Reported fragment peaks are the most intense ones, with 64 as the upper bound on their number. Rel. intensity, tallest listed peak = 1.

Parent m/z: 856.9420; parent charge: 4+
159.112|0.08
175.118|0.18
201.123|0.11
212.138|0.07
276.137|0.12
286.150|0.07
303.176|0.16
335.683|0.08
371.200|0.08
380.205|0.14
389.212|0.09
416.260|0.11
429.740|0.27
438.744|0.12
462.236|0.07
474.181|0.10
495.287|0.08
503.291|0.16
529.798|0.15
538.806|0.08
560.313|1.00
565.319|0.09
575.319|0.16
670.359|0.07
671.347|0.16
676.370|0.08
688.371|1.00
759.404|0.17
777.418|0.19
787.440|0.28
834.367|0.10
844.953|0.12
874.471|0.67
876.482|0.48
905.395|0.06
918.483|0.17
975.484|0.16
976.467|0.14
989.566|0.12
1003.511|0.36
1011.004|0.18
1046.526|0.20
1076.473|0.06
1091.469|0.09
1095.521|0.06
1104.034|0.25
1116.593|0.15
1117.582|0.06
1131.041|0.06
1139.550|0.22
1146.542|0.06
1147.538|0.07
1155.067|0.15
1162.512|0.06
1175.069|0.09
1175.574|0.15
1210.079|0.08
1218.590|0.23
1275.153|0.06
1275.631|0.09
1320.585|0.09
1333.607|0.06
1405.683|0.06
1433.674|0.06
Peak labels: {"175.118": "y1 +R", "303.176": "y2 +Q", "416.260": "y3 +I", "503.291": "y4 +S", "560.313": "y5 +G", "688.371": "y6 +Q", "787.440": "y7 +V", "874.471": "y8 +S", "1003.511": "y9 +E", "1116.593": "y10 +L", "1405.683": "y13 +SSD", "975.484": "y18++", "1011.004": "y19++ +A", "1046.526": "y20++ +A", "1104.034": "y21++ +D", "1139.550": "y22++ +A", "1175.069": "y23++ +A", "276.137": "b2 +M[Oxidation]K", "462.236": "b4 +SV", "575.319": "b5 +I", "676.370": "b6 +T", "777.418": "b7 +T", "389.212": "b7++", "876.482": "b8 +V", "438.744": "b8++", "538.806": "b10++ +VT", "844.953": "b17++", "918.483": "b18++ +F", "1155.067": "b23++", "286.150": "y2-NH3", "670.359": "y6-H2O", "671.347": "y6-NH3", "335.683": "y6-H2O++", "1095.521": "y21-NH3++", "1131.041": "y22-NH3++", "212.138": "b2-CH4SO", "759.404": "b7-H2O", "380.205": "b7-H2O++", "429.740": "b8-H2O++", "529.798": "b10-H2O++", "565.319": "b11-H2O++", "201.123": "int(TV)", "474.181": "int(PSSSD)", "1175.574": "y23++ M+1"}
Peptide candidates:
1. M[Oxidation]KSVITTVVTAADAAGRFPSSSDLESVQGSIQR: very strong
PTMs: oxidation on M1
Calculated mass: 3423.7304 Da
Error: +2.5 ppm
Intensity explained: 83%
Bond coverage: 25 of 32
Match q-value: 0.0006
Precursor neutral mass: 3423.739 Da
Stretches of unproven order: M1-K2, S3-V4, V9-T10, G16-R17, P19-S20, S21-D23

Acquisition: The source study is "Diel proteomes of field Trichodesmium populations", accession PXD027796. Recorded for this sample: organism: Trichodesmium; material: colonies of mixed morphology; setting: open ocean surface, subtropical Atlantic; extract: SDS protein extract, tryptic digest. Digestion protease: trypsin. Run on Q Exactive HF.